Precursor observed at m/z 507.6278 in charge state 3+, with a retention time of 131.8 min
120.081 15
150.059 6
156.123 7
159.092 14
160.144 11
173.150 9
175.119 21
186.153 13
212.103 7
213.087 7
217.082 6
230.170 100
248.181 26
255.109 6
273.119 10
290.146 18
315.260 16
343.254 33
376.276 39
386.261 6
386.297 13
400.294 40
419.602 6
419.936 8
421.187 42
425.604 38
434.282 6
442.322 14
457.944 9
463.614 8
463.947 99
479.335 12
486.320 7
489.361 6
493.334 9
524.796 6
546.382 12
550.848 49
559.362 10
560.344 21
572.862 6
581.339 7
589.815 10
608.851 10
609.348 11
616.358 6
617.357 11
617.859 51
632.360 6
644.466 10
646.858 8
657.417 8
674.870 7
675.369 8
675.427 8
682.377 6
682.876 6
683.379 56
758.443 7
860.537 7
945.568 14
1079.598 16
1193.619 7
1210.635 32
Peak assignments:
150.059: y1 +M
421.187: y3 +RD
589.815: y7²⁺
343.254: b1 +[+229.1629]-I
442.322: b2 +V
400.294: b3²⁺ +K[+229.1629]
493.334: b4²⁺ +W
550.848: b5²⁺ +D
315.260: a1
758.443: internal VK[+229.1629]WD
159.092: imm(W)
230.170: whole tag
ID: [+229.1629]-IVK[+229.1629]WDRDM (prob. 0.99)
Formula: C63[13C]8H115N15[15N]2O17S
Mass error: +1.9 ppm
Intensity explained: 31%
Bonds covered: 6 of 7
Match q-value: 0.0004
From protein: Beta-2-microglobulin (B2M, P61769)
Species: Homo sapiens
Order not fixed by the main ion series: R6-D7

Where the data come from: The sample originates from Homo sapiens. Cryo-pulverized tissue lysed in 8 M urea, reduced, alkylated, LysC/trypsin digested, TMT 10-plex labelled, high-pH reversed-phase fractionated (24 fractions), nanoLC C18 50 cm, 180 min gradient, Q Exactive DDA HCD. Recorded for this sample: material: lung tissue; clinical group: never-smoker lung adenocarcinoma without EGFR or ALK alteration; extract: tryptic peptides, high-pH reversed-phase fraction, global proteome; fraction: 20. The digest was prepared with trypsin. For these measurements the instrument was Q Exactive and fragmentation was done by HCD.